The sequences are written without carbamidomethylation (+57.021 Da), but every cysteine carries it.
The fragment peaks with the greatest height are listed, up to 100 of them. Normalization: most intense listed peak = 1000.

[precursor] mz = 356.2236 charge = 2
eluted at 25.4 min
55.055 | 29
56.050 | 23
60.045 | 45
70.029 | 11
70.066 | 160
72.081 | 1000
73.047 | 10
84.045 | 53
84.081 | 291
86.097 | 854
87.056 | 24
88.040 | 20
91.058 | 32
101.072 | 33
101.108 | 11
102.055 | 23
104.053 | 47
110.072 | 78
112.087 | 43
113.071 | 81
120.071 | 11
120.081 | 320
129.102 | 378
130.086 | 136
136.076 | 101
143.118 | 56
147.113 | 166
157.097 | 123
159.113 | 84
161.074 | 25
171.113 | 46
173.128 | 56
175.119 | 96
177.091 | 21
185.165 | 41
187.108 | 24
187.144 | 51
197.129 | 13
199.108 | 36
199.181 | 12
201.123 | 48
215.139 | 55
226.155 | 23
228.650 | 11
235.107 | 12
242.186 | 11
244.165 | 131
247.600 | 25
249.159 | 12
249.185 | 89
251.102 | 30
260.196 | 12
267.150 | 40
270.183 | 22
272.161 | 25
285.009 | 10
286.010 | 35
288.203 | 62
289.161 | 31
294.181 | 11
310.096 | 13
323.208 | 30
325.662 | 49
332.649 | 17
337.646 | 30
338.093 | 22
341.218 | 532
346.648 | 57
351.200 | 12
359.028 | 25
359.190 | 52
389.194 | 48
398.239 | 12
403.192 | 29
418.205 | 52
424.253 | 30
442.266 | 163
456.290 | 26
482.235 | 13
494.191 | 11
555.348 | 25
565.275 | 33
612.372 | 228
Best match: VGITPPK
How sure: near certain, 99%
PTMs: none
Bond coverage: 6 of 6
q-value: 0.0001
Protein match: AAA+ ATPase domain-containing protein (100117671, A0A7M7IML9)
Protein positions: 166-172
Organism: Nasonia vitripennis
Precursor neutral mass: 710.433 Da
Ions assigned:
* 70.066 = imm(P)
* 72.081 = imm(V)
* 84.081 = imm(K-NH3)
* 86.097 = imm(L/I)
* 101.108 = imm(K)
* 129.102 = a2
* 130.086 = y1-NH3
* 143.118 = int(GI-CO)
* 147.113 = y1
* 157.097 = b2
* 171.113 = int(GI)
* 187.144 = int(IT-CO)
* 197.129 = int(IT-H2O)
* 199.108 = int(TP)
* 215.139 = int(IT)
* 226.155 = y2-H2O
* 242.186 = a3
* 244.165 = y2
* 270.183 = b3
* 272.161 = int(GIT)
* 323.208 = y3-H2O
* 341.218 = y3
* 424.253 = y4-H2O
* 442.266 = y4
* 555.348 = y5
* 612.372 = y6

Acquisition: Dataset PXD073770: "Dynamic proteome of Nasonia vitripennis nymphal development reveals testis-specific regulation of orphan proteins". The sample is from Nasonia vitripennis. The proteins were cleaved with trypsin. Instrument used: Q Exactive HF.